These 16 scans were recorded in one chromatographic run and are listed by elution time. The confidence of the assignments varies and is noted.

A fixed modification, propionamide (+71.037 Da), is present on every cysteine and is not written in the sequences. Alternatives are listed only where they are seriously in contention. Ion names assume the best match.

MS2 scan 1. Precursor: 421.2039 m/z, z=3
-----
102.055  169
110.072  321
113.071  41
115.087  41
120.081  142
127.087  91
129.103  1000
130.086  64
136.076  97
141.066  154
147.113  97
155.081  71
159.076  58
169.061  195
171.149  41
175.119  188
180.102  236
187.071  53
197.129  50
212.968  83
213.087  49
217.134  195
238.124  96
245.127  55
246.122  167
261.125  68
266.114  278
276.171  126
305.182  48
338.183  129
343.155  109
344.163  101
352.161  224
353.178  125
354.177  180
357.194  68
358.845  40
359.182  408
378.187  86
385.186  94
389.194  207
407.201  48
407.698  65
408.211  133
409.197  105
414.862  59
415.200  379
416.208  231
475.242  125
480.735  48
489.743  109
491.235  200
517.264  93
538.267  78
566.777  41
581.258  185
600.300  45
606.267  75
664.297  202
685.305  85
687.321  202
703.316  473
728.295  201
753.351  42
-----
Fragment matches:
| m/z | ion |
|---|---|
| 175.119 | y(1) +R |
| 338.183 | y(2) +Y |
| 491.235 | y(3) +H(ox) |
| 246.122 | y(3)^2+ |
| 606.267 | y(4) +D |
| 703.316 | y(5) +P |
| 352.161 | y(5)^2+ |
| 416.208 | y(6)^2+ +K |
| 489.743 | y(7)^2+ +F |
| 538.267 | y(8)^2+ +P |
| 359.182 | y(8)^3+ |
| 566.777 | y(9)^2+ +G |
| 378.187 | y(9)^3+ |
| 187.071 | b(2) +EG |
| 685.305 | y(5)-H2O |
| 343.155 | y(5)-H2O^2+ |
| 407.201 | y(6)-H2O^2+ |
| 407.698 | y(6)-NH3^2+ |
| 480.735 | y(7)-H2O^2+ |
| 169.061 | b(2)-H2O |
| 266.114 | b(3)-H2O |
| 753.351 | b(7)-H2O |
| 102.055 | a(1) |
| 159.076 | a(2) |
| 415.200 | precursor-H2O^3+ |
| 127.087 | int(GP-CO) |
| 155.081 | int(GP) |
| 213.087 | int(PD) |
| 217.134 | int(PF-CO) |
| 245.127 | int(PF) |
| 276.171 | int(FK) |
| 110.072 | imm H |
| 120.081 | imm F |
| 136.076 | imm Y |
Candidate sequences:
  EGPFKPDH(ox)YR [likely, 70%]

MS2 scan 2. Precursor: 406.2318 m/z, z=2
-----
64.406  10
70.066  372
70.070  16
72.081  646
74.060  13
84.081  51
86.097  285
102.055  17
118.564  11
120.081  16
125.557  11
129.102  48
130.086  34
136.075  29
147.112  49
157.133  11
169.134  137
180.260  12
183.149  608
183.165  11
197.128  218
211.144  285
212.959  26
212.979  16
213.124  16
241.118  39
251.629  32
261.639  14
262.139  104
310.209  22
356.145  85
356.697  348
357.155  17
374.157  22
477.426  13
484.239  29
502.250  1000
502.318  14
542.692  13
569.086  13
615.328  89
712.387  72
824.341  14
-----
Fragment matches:
| m/z | ion |
|---|---|
| 147.112 | y(1) +K |
| 262.139 | y(2) +D |
| 502.250 | y(4) +PE(me) |
| 251.629 | y(4)^2+ |
| 615.328 | y(5) +I |
| 712.387 | y(6) +P |
| 356.697 | y(6)^2+ |
| 197.128 | b(2) +VP |
| 310.209 | b(3) +I |
| 129.102 | y(1)-H2O |
| 130.086 | y(1)-NH3 |
| 484.239 | y(4)-H2O |
| 169.134 | a(2) |
| 183.149 | int(PI-CO) |
| 211.144 | int(PI) |
| 213.124 | int(PE(me)-CO) |
| 241.118 | int(PE(me)) |
| 356.145 | int(PE(me)D) |
| 70.066 | imm P |
| 72.081 | imm V |
| 84.081 | imm K-NH3 |
| 86.097 | imm L/I |
Candidate sequences:
  VPIPE(me)DK [very likely, 85%]
Modified residues: methylation on E5
Chemical formula: C37H62N8O12
Error: +0.4 ppm
Order not fixed by the main ion series: P4-E5

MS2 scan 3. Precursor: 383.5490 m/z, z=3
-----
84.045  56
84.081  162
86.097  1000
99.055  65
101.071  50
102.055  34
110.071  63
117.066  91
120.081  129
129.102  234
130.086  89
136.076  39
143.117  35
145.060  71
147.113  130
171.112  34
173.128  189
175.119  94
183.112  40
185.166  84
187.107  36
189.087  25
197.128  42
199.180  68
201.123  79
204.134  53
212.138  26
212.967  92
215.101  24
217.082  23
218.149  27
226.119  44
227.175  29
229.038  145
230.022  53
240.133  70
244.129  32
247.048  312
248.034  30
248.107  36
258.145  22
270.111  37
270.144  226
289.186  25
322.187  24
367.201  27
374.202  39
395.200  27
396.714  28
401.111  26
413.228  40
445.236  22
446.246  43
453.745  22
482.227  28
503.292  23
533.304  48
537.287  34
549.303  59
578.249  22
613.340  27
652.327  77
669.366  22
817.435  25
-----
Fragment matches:
| m/z | ion |
|---|---|
| 147.113 | y(1) +K |
| 218.149 | y(2) +A |
| 289.186 | y(3) +A |
| 549.303 | y(5) +P(ox)F |
| 396.714 | y(7)^2+ +DK |
| 446.246 | y(8)^2+ +V |
| 145.060 | b(2) +GS |
| 258.145 | b(3) +L |
| 129.102 | y(1)-H2O |
| 130.086 | y(1)-NH3 |
| 201.123 | y(2)-NH3 |
| 240.133 | b(3)-H2O |
| 117.066 | a(2) |
| 84.081 | imm K-NH3 |
| 86.097 | imm L/I |
| 120.081 | imm F |
Candidate sequences:
  GSLVDKP(ox)FAAK [likely, 70%]

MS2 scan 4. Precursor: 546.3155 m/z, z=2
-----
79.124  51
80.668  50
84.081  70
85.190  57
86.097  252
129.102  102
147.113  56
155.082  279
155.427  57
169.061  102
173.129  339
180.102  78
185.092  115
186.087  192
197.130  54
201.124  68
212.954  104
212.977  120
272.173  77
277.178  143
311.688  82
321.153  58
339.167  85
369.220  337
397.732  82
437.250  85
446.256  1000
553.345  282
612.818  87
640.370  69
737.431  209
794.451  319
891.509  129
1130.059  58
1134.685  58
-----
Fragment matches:
| m/z | ion |
|---|---|
| 272.173 | y(2) +PR |
| 553.345 | y(5) +PAL |
| 277.178 | y(5)^2+ |
| 640.370 | y(6) +S |
| 737.431 | y(7) +P |
| 369.220 | y(7)^2+ |
| 794.451 | y(8) +G |
| 397.732 | y(8)^2+ |
| 891.509 | y(9) +P |
| 446.256 | y(9)^2+ |
| 201.124 | b(2) +SL |
| 311.688 | y(6)-H2O^2+ |
| 437.250 | y(9)-H2O^2+ |
| 173.129 | a(2) |
| 155.082 | int(PG) |
| 185.092 | int(PS) |
| 339.167 | int(PGPS) |
| 86.097 | imm L/I |
Candidate sequences:
  SLPGPSPALPR [near certain, 99%]
Modified residues: none
Chemical formula: C49H82N14O14
Error: +2.7 ppm
Order not fixed by the main ion series: S1-L2, P7-L9, P10-R11

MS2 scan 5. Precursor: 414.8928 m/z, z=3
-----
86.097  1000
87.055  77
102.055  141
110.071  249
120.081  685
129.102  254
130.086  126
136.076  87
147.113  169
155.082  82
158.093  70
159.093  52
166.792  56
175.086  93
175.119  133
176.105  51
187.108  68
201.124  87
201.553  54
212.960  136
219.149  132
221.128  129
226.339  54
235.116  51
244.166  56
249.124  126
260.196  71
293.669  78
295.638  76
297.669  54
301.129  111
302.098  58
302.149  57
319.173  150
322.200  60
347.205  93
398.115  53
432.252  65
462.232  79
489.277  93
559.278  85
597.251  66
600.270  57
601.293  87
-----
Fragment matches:
| m/z | ion |
|---|---|
| 175.119 | y(1) +R |
| 319.173 | y(3) +SG |
| 432.252 | y(4) +L |
| 489.277 | y(5) +G |
| 293.669 | y(6)^2+ +P |
| 301.129 | b(2) +YH |
| 158.093 | y(1)-NH3 |
| 302.149 | y(3)-NH3 |
| 86.097 | imm L/I |
| 102.055 | imm E |
| 110.071 | imm H |
| 136.076 | imm Y |
Candidate sequences:
  YHLLEPGLSGR as its M+1 isotope [very likely, 95%]
Modified residues: none
Chemical formula: C56H88N16O16
Order not fixed by the main ion series: Y1-H2, L3-E5, S9-G10

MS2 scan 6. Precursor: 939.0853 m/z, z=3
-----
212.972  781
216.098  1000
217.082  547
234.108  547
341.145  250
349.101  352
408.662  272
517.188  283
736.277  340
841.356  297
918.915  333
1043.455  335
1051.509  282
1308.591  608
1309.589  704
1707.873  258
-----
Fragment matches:
| m/z | ion |
|---|---|
| 234.108 | y(2) +QS |
| 349.101 | b(2) +CC |
| 736.277 | b(6) |
| 1043.455 | b(9) +PPL |
| 216.098 | y(2)-H2O |
| 217.082 | y(2)-NH3 |
| 517.188 | b(4)-H2O |
Candidate sequences:
  CCSVNSPPLYCNSEIDAEINTLQS as its M+2 isotope [toss-up, 45%]
  CCSVNSPPLYCNSEIDAEIN(deam)TLQS as its M+1 isotope [long shot, 5%]
  CCSVNSPPLYCN(deam)SEIDAEINTLQS as its M+1 isotope [long shot, 5%]

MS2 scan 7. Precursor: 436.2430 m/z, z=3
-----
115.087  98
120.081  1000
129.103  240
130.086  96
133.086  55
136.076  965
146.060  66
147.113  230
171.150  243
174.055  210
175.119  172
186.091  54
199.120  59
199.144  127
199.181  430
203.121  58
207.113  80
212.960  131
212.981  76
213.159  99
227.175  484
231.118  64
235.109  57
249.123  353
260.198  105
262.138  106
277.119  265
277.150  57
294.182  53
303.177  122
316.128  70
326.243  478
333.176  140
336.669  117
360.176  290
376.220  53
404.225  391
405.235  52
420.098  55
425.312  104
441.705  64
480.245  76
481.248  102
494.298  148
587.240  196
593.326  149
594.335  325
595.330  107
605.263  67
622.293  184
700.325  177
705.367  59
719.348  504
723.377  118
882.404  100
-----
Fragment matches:
| m/z | ion |
|---|---|
| 175.119 | y(1) +R |
| 303.177 | y(2) +Q |
| 404.225 | y(3) +T |
| 622.293 | y(4) +W(diox) |
| 719.348 | y(5) +P |
| 360.176 | y(5)^2+ |
| 882.404 | y(6) +Y |
| 441.705 | y(6)^2+ |
| 227.175 | b(2) +LL |
| 326.243 | b(3) +V |
| 425.312 | b(4) +V |
| 605.263 | y(4)-NH3 |
| 199.181 | a(2) |
| 171.150 | int(VV-CO) |
| 199.144 | int(VV) |
| 213.159 | int(LV) |
| 316.128 | int(PW(diox)) |
| 136.076 | imm Y |
Candidate sequences:
  LLVVYPW(diox)TQR [very likely, 90%]
Modified residues: dioxidation on W7
Chemical formula: C62H95N15O16
Error: -0.7 ppm
Order not fixed by the main ion series: none

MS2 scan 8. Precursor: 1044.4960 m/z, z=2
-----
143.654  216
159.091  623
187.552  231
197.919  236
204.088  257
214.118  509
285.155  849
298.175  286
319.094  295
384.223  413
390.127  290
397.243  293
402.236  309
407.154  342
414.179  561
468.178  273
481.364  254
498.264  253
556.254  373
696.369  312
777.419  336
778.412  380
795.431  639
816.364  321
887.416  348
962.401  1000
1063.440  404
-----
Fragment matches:
| m/z | ion |
|---|---|
| 407.154 | y(3) +WSD |
| 962.401 | y(9) |
| 1063.440 | y(10) +T |
| 214.118 | b(2) +VN |
| 285.155 | b(3) +A |
| 384.223 | b(4) +V |
| 498.264 | b(5) +N |
| 696.369 | b(7) +PT |
| 795.431 | b(8) +V |
| 777.419 | b(8)-H2O |
| 778.412 | b(8)-NH3 |
| 298.175 | int(PTV) |
| 397.243 | int(PTVV) |
| 414.179 | int(PMGQ) |
| 556.254 | int(PMGQAA) |
| 159.091 | imm W |
Candidate sequences:
  VNAVNPTVVMTPMGQAAWSD [very likely, 90%]
Modified residues: none
Chemical formula: C90H142N24O29S2
Error: -2.0 ppm
Order not fixed by the main ion series: V1-N2, P6-T7, V9-M10, P12-A17, W18-D20

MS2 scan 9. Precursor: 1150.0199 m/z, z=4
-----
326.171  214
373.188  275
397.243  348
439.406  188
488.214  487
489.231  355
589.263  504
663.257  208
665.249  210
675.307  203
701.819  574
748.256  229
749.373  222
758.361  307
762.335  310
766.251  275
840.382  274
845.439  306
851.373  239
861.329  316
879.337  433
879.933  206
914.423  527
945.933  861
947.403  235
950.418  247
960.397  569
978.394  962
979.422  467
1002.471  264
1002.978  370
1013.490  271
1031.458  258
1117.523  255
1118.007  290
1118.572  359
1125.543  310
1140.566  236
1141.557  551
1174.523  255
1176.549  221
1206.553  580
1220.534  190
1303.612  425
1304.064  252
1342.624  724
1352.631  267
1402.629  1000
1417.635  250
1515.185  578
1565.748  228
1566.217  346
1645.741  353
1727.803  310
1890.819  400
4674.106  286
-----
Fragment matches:
| m/z | ion |
|---|---|
| 845.439 | y(7) |
| 1176.549 | y(10) +DES |
| 1402.629 | y(12) +PE |
| 701.819 | y(12)^2+ |
| 758.361 | y(13)^2+ +L |
| 945.933 | y(16)^2+ +PDY |
| 1002.471 | y(17)^2+ +L |
| 1117.523 | y(19)^2+ +TE |
| 1174.523 | y(20)^2+ +N |
| 1352.631 | y(23)^2+ +VEQ |
| 1515.185 | y(26)^2+ +PVE |
| 1565.748 | y(27)^2+ +T |
| 1206.553 | y(31)^3+ |
| 766.251 | b(7) |
| 879.337 | b(8) +L |
| 978.394 | b(9) +V |
| 748.256 | b(7)-H2O |
| 861.329 | b(8)-H2O |
| 960.397 | b(9)-H2O |
| 326.171 | int(PVE) |
| 373.188 | int(PFQ) |
| 488.214 | int(PFQD) |
| 489.231 | int(LPDY) |
| 589.263 | int(PFQDT) |
| 1002.978 | y(17)^2+ isotope |
Candidate sequences:
  SESGEEM(ox)LVPFQDTPVEVEQNTELPDYLPEDESPTKEQDK as its M+2 isotope [toss-up, 50%]
  SESGEEM(ox)LVPFQDTPVEVEQN(deam)TELPDYLPEDESPTKEQDK as its M+1 isotope [long shot, 15%]
  SESGEEM(ox)LVPFQDTPVEVEQ(deam)NTELPDYLPEDESPTKEQDK as its M+1 isotope [long shot, 10%]
  SESGEEM(ox)LVPFQ(deam)DTPVEVEQNTELPDYLPEDESPTKEQDK as its M+1 isotope [long shot, 10%]

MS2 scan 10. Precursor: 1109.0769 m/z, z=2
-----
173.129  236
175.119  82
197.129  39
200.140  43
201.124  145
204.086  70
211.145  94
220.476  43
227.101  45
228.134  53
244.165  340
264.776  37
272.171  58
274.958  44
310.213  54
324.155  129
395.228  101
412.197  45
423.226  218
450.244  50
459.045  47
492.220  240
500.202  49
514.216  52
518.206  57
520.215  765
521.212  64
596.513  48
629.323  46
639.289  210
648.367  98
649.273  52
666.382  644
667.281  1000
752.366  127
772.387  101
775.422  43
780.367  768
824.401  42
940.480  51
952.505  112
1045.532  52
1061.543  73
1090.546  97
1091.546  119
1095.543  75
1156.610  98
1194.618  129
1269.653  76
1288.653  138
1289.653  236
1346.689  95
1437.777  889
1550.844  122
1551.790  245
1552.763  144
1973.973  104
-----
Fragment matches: no ion series assigned
Candidate sequences: unknown

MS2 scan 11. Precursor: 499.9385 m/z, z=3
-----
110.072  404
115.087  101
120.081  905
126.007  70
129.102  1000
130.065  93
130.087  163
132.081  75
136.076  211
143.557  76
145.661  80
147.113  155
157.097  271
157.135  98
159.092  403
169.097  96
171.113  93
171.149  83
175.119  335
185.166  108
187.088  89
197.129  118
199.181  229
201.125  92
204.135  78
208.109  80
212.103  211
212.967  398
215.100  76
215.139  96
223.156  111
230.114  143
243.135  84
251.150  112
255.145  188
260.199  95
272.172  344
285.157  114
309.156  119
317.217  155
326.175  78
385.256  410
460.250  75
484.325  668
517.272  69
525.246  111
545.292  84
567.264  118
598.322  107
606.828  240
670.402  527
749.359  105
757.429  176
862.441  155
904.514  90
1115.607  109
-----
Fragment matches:
| m/z | ion |
|---|---|
| 175.119 | y(1) +R |
| 272.172 | y(2) +P |
| 385.256 | y(3) +L |
| 484.325 | y(4) +V |
| 670.402 | y(5) +W |
| 757.429 | y(6) +S |
| 904.514 | y(7) +F |
| 1115.607 | y(9) +PN |
| 606.828 | y(10)^2+ +P |
| 157.097 | b(2) +GV |
| 285.157 | b(3) +Q |
| 255.145 | y(2)-NH3 |
| 598.322 | y(10)-NH3^2+ |
| 129.102 | a(2) |
| 212.103 | int(PN) |
| 309.156 | int(PPN) |
| 120.081 | imm F |
| 159.092 | imm W |
Candidate sequences:
  GVQPPNFSWVLPR as its M+1 isotope [near certain, 99%]
Modified residues: none
Chemical formula: C71H105N19O17
Order not fixed by the main ion series: G1-V2, P5-N6

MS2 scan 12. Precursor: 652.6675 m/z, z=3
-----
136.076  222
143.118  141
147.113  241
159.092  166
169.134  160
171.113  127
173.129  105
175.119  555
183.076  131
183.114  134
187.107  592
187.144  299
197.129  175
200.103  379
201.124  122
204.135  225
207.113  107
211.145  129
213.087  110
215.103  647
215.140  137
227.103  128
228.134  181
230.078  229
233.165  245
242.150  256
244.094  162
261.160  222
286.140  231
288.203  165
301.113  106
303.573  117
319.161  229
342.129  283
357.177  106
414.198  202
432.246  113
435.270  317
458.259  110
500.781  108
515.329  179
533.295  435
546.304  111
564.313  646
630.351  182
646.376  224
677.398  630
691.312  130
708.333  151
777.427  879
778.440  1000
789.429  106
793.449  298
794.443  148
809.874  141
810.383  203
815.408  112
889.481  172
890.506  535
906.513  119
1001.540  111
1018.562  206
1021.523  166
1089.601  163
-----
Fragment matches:
| m/z | ion |
|---|---|
| 175.119 | y(1) +R |
| 288.203 | y(2) +L |
| 435.270 | y(3) +F |
| 564.313 | y(4) +E |
| 677.398 | y(5) +L |
| 778.440 | y(6) +T |
| 906.513 | y(7) +Q |
| 1021.523 | y(8) +D |
| 228.134 | b(2) +IN |
| 414.198 | b(4) +N(deam)A |
| 708.333 | b(6) +FF |
| 546.304 | y(4)-H2O |
| 889.481 | y(7)-NH3 |
| 691.312 | b(6)-NH3 |
| 301.113 | int(NN(deam)A) |
Candidate sequences:
  INN(deam)AFFLNDQTLEFLR [very likely, 90%]
  IN(deam)NAFFLNDQTLEFLR [long shot, 10%]
Modified residues: deamidation on N3
Chemical formula: C90H134N22O27
Error: +0.9 ppm
Order not fixed by the main ion series: I1-N2, N3-A4, L7-N8

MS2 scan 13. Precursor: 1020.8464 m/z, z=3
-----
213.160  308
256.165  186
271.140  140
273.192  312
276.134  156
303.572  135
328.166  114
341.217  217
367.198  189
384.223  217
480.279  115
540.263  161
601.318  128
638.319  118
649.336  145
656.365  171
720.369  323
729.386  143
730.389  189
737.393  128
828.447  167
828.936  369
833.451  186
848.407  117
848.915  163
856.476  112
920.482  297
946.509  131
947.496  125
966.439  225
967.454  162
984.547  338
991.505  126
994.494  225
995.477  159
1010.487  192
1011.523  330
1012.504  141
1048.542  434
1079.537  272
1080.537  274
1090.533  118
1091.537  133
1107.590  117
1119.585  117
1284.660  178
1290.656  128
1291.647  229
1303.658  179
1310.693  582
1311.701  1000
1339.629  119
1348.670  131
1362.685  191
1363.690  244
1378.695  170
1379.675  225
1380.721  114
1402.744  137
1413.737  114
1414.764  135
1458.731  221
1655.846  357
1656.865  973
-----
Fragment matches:
| m/z | ion |
|---|---|
| 649.336 | y(5) |
| 720.369 | y(6) +A |
| 833.451 | y(7) +L |
| 920.482 | y(8) +S |
| 991.505 | y(9) +A |
| 1048.542 | y(10) +G |
| 1291.647 | y(12) +GW |
| 1348.670 | y(13) +G |
| 213.160 | b(2) +VL |
| 946.509 | b(9) |
| 984.547 | y(10)-CH4SO |
| 1284.660 | y(13)-CH4SO |
| 1458.731 | y(14)-H2O |
| 1290.656 | b(12)-H2O |
Candidate sequences:
  VLLFGDSITQFSFQQGGWGASLADM(ox)LVR as its M+1 isotope [likely, 80%]

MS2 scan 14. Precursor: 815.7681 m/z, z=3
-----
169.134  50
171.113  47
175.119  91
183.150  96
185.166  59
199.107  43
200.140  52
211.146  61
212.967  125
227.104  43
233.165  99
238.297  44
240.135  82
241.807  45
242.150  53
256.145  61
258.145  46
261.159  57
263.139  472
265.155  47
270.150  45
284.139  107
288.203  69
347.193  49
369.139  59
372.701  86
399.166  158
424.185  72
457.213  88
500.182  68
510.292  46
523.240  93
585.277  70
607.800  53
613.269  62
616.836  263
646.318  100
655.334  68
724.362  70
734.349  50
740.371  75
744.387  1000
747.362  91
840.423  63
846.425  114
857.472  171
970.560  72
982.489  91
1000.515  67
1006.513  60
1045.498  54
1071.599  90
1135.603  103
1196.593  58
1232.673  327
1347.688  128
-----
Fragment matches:
| m/z | ion |
|---|---|
| 175.119 | y(1) +R |
| 288.203 | y(2) +L |
| 744.387 | y(6) |
| 372.701 | y(6)^2+ |
| 857.472 | y(7) +I |
| 970.560 | y(8) +L |
| 1071.599 | y(9) +T |
| 1347.688 | y(11) +EM(ox) |
| 261.159 | b(2) +FI |
| 233.165 | a(2) |
| 457.213 | int(PEMV) |
Candidate sequences:
  FIPEMVGPILEM(ox)TLIPETELR as its M+1 isotope [likely, 70%]
  FIPEM(ox)VGPILEMTLIPETELR as its M+1 isotope [long shot, 15%]

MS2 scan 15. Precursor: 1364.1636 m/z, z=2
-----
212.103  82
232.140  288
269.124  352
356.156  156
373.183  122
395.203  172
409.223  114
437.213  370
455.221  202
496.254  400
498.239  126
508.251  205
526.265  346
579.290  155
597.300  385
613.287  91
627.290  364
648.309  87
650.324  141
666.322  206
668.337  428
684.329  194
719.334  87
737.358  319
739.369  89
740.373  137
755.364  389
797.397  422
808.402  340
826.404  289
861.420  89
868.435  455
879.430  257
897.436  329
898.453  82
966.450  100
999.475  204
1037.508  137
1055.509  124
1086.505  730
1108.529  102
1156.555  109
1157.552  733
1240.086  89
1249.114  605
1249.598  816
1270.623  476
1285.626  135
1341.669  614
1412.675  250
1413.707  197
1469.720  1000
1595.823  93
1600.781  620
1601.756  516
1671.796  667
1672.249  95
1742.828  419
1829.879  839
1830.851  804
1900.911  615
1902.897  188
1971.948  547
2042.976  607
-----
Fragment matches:
| m/z | ion |
|---|---|
| 232.140 | y(2) +GR |
| 395.203 | y(3) +Y |
| 496.254 | y(4) +T |
| 627.290 | y(5) +M |
| 740.373 | y(6) +L |
| 797.397 | y(7) +G |
| 868.435 | y(8) +A |
| 999.475 | y(9) +M |
| 1086.505 | y(10) +S |
| 1157.552 | y(11) +A |
| 1270.623 | y(12) +L |
| 1341.669 | y(13) +A |
| 1469.720 | y(15) +GA |
| 1600.781 | y(16) +M |
| 1671.796 | y(17) +A |
| 1742.828 | y(18) +A |
| 1829.879 | y(19) +S |
| 1900.911 | y(20) +A |
| 1971.948 | y(21) +A |
| 2042.976 | y(22) +A |
| 1249.114 | y(28)^2+ |
| 498.239 | b(7) |
| 684.329 | b(9) +SV |
| 755.364 | b(10) +A |
| 826.404 | b(11) +A |
| 897.436 | b(12) +A |
| 1055.509 | b(14) +SA |
| 1240.086 | y(28)-H2O^2+ |
| 212.103 | b(3)-H2O |
| 666.322 | b(9)-H2O |
| 737.358 | b(10)-H2O |
| 808.402 | b(11)-H2O |
| 879.430 | b(12)-H2O |
| 966.450 | b(13)-H2O |
| 1037.508 | b(14)-H2O |
| 1108.529 | b(15)-H2O |
| 269.124 | int(PGGG) |
| 356.156 | int(PGGGS) |
| 455.221 | int(PGGGSV) |
Candidate sequences:
  SAAPGGGSVAAASAAMGAALASMAGLMTYGR as its M+1 isotope [near certain, 98%]
Modified residues: none
Chemical formula: C113H188N34O38S3
Order not fixed by the main ion series: S1-A3, P4-G7, S8-V9, G17-A18, G30-R31

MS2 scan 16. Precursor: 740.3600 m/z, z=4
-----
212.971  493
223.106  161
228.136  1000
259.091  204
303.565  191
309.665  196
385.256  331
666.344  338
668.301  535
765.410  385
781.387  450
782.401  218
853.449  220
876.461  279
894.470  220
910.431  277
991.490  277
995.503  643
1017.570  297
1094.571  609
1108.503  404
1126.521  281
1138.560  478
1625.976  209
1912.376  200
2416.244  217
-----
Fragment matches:
| m/z | ion |
|---|---|
| 666.344 | y(5) |
| 765.410 | y(6) +V |
| 995.503 | y(8) +TE |
| 1094.571 | y(9) +V |
| 668.301 | b(7) |
| 781.387 | b(8) +L |
| 910.431 | b(9) +E |
| 1126.521 | b(11) +ES |
| 782.401 | y(14)-H2O^2+ |
| 1108.503 | b(11)-H2O |
| 259.091 | int(EE) |
Candidate sequences:
  MPDGPVALEESYSAVM(ox)GIVTEVEQYVK as its M+1 isotope [very likely, 90%]
Modified residues: oxidation on M16
Chemical formula: C130H205N29O45S2
Order not fixed by the main ion series: M1-A7, E10-S11, Y12-I18, T20-E21, E23-K27

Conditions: Source species: Bos taurus. The digest was prepared with trypsin. The instrument in this experiment was Q Exactive HF.